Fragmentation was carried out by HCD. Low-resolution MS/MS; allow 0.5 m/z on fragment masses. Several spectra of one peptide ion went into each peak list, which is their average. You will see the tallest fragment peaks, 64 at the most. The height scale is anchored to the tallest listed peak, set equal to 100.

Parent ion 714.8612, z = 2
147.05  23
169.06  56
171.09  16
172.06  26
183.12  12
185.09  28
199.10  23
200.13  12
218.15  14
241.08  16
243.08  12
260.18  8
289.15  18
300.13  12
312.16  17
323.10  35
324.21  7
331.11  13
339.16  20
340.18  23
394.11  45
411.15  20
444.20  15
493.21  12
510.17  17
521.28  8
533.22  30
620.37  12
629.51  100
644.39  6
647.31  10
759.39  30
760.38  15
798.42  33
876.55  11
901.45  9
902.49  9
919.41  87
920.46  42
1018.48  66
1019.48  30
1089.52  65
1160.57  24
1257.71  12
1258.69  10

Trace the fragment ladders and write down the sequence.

Converting the precursor at m/z 714.8612 (2+) to neutral mass gives 1427.708 Da.

Starting from water plus a proton (19.018), the y series reads from the C-terminus:
y1 147.05: +128.03 = K/Q
y2 218.15: +71.10 = A
y3 289.15: +71.00 = A
y5 533.22: +244.07 = a mass that would fit D + E, or F + P, or L/I + M, or M(+15.99) + P
y7 759.39: +226.17 = a mass that would fit E + P, or L/I + L/I
y ion 919.41: +160.02 = a mass that would fit C + G
y ion 1018.48: +99.07 = V
y ion 1089.52: +71.04 = A
y ion 1160.57: +71.05 = A
y ion 1257.71: +97.14 = P
Delta mass, final y ion to intact peptide (MH+): 171.01 = a mass that would fit G + N

b ladder, starting at 1.007 for a proton, read from the N-terminus:
b2 172.06: +171.05 = a mass that would fit G + N
b4 340.18: +168.12 = a mass that would fit A + P
b5 411.15: +70.97 = A
b6 510.17: +99.02 = V

Putting the steps together: [171.05]PAAV[160.02][226.17][244.07]AA(K/Q). This is not a full sequence.

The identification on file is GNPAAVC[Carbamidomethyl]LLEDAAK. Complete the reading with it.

171.05 Da is GN, whose residues add up to 171.064.
160.02 Da is C[Carbamidomethyl], whose residues add up to 160.031.
226.17 Da is LL, whose residues add up to 226.168.
244.07 Da is ED, whose residues add up to 244.070.
Its calculated mass is 1427.708 Da, and the precursor gives 1427.708.

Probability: 0.99
Peak identities: y1+ at 147.05, y2+ at 218.15, y3+ at 289.15, y5+ at 533.22, y7+ at 759.39, y8+ at 919.41, y9+ at 1018.48, y10+ at 1089.52, y11+ at 1160.57, y12+ at 1257.71, y12++ at 629.51, b2+ at 172.06, b4+ at 340.18, b5+ at 411.15, b6+ at 510.17, y8-H2O+ at 901.45, y8-NH3+ at 902.49, y12-H2O++ at 620.37, b4-NH3+ at 323.10, b5-NH3+ at 394.11, b6-NH3+ at 493.21, a3+ at 241.08, a4+ at 312.16, y7+ iso1 at 760.38, y8+ iso1 at 920.46, y9+ iso1 at 1019.48, y12+ iso1 at 1258.69